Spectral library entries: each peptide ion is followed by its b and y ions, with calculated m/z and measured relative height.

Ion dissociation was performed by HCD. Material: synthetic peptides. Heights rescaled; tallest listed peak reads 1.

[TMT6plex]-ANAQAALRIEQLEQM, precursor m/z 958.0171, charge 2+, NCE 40
150.058  0.17 y1
278.117  0.14 y2
301.207  0.97 b1
415.250  0.91 b2
486.287  0.43 b3
513.306  0.20 b8^2
569.848  0.06 b9^2
614.346  0.87 b4
634.370  0.31 b10^2
685.383  0.74 b5
698.399  0.24 b11^2
754.941  0.09 b12^2
756.420  1.00 b6
819.462  0.17 b13^2
869.504  0.40 b7
1025.605  0.06 b8
1046.530  0.07 y8
1301.688  0.08 y11

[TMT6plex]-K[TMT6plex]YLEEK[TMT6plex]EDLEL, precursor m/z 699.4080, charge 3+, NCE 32
132.102  0.22 y1
294.218  0.67 b1^2
375.749  0.67 b2^2
432.291  0.67 b3^2
496.813  1.00 b4^2
561.334  0.44 b5^2
587.428  0.22 b1
739.963  0.22 b6^2
804.484  0.22 b7^2
861.998  1.00 b8^2
918.540  0.33 b9^2
975.556  0.33 y6
983.061  0.33 b10^2
1104.599  0.22 y7
1233.641  0.33 y8
1346.725  0.11 y9

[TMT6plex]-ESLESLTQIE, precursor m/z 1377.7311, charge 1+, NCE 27
359.213  0.05 b1
446.245  0.03 b2
559.329  0.09 b3
688.371  0.30 b4
775.404  0.24 b5
888.488  0.47 b6
989.535  0.42 b7
1019.526  0.01 y9
1117.594  0.71 b8
1230.678  1.00 b9

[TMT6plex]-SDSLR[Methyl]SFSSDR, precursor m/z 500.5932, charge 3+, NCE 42
175.119  1.00 y1
290.146  0.04 y2
317.202  0.07 b1
377.178  0.07 y3
401.735  0.07 b5^2
432.229  0.46 b2
434.717  0.01 y7^2
445.251  0.04 b6^2
464.210  0.23 y4
491.259  0.11 y8^2
518.785  0.04 b7^2
519.261  0.41 b3
534.775  0.24 y9^2
562.301  0.05 b8^2
605.817  0.03 b9^2
611.278  0.14 y5
632.345  0.11 b4
663.330  0.16 b10^2
698.310  0.29 y6

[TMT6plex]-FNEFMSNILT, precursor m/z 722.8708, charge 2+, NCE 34
120.066  0.02 y1
233.150  0.15 y2
377.239  0.04 b1
491.282  0.06 b2
620.324  0.41 b3
767.393  0.76 b4
898.433  0.39 b5
985.465  0.25 b6
1099.508  1.00 b7
1212.592  0.21 b8

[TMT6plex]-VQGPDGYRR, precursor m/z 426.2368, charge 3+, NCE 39
166.114  0.02 y2^2
175.119  0.38 y1
276.156  1.00 y4^2
329.239  0.25 b1
331.220  0.02 y2
382.196  0.03 y6^2
410.707  0.05 y7^2
457.297  0.18 b2
474.736  0.06 y8^2
514.319  0.24 b3
551.305  0.07 y4
551.796  0.04 b8^2
726.398  0.18 b5
783.420  0.02 b6

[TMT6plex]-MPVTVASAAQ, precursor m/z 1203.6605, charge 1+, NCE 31
361.211  1.00 b1
458.263  0.17 b2
557.332  0.43 b3
658.380  0.86 b4
757.448  0.80 b5
828.485  0.79 b6
915.517  0.76 b7
986.554  0.47 b8
1057.591  0.55 b9